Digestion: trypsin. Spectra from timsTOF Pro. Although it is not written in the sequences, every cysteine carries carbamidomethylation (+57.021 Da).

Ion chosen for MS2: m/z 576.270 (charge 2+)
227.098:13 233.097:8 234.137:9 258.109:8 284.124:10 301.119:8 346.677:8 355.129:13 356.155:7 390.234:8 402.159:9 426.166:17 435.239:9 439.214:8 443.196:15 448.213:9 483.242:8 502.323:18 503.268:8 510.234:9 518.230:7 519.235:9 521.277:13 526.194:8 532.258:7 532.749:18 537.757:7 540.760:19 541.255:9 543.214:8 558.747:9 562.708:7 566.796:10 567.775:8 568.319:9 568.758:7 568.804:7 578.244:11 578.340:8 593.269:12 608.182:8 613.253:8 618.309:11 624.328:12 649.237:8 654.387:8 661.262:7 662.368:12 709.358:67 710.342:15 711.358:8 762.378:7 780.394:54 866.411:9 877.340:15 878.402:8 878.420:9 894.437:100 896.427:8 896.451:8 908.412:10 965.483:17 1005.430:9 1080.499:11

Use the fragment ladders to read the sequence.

From precursor m/z 576.270 and charge 2+, the neutral mass comes to 1150.525 Da.

The y series is read from the C-terminus and starts from water plus a proton (19.018):
y 390.234: +371.216 = a stretch of undetermined residues
y 521.277: +131.043 = M
y 709.358: +188.081 = a gap that could be G + M, or S + T
y 780.394: +71.036 = A
y 894.437: +114.043 = N
y 965.483: +71.046 = A
y 1080.499: +115.016 = a gap consistent with D
Subtracting the last y ion from MH+: 71.03 = A

From the N-terminus, the b series, with one proton (1.007) as its origin:
b 258.109: +257.102 = a gap that could be A + W, or C(+57.02) + P, or E + Q
b 443.196: +185.087 = a gap that could be A + N, or G + Q
b 877.340: +434.144 = a stretch of undetermined residues
b 1005.430: +128.090 = K
Step from the final b ion to the whole peptide (MH+ - H2O): 128.09 = K

The complement of y 390.234 lies 115.03 from b 877.340: D

Sequence with mass gaps: A(115.016 Da)ANA(188.081 Da)MDKK.

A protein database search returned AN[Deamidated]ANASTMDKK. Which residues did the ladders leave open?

N[Deamidated] accounts for the 115.016 gap (calc. 115.027).
ST accounts for the 188.081 gap (calc. 188.080).
Whole peptide: calculated 1150.529 Da, measured 1150.525.

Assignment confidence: 0.99
Ion assignments: int(TM) 233.097 | b3 258.109 | b4-17 355.129 | y3 390.234 | b5-17 426.166 | y8-17^2 439.214 | b5 443.196 | y9^2 483.242 | y4-18 503.268 | y4 521.277 | y10^2 540.760 | b7-18 613.253 | y6 709.358 | y7-18 762.378 | y7 780.394 | b9 877.340 | y8 894.437 | y9 965.483 | b10 1005.430 | y10 1080.499